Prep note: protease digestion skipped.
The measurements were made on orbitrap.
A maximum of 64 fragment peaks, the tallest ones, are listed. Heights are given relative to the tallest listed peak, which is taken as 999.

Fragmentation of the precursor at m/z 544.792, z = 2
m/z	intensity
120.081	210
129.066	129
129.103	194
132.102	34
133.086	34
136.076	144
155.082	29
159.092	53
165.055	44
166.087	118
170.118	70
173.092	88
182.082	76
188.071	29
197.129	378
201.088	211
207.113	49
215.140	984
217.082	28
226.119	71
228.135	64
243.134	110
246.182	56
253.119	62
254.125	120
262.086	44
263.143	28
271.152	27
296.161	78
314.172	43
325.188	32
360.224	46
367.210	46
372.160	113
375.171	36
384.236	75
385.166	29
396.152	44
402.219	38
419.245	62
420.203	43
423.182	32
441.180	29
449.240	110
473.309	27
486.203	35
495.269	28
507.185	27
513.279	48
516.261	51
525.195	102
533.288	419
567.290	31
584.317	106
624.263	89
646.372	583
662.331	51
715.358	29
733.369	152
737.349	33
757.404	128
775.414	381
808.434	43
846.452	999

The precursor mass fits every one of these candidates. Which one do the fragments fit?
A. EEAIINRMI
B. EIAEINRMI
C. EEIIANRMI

Candidate B: EIAEINRMI.

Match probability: 85%
Next best: EIAELNRMI [15%]
Annotation (first sequence): y1 = 132.102 | internal AE-CO = 173.092 | internal AE = 201.088 | a2 = 215.140 | internal IN = 228.135 | b2 = 243.134 | y2 = 263.143 | internal NR = 271.152 | b3-H2O = 296.161 | b3 = 314.172 | internal INR = 384.236 | y3-NH3 = 402.219 | y3 = 419.245 | internal EINR = 513.279 | y4-NH3 = 516.261 | y4 = 533.288 | y5 = 646.372 | y6-H2O = 757.404 | y6 = 775.414 | b7-H2O = 808.434 | y7 = 846.452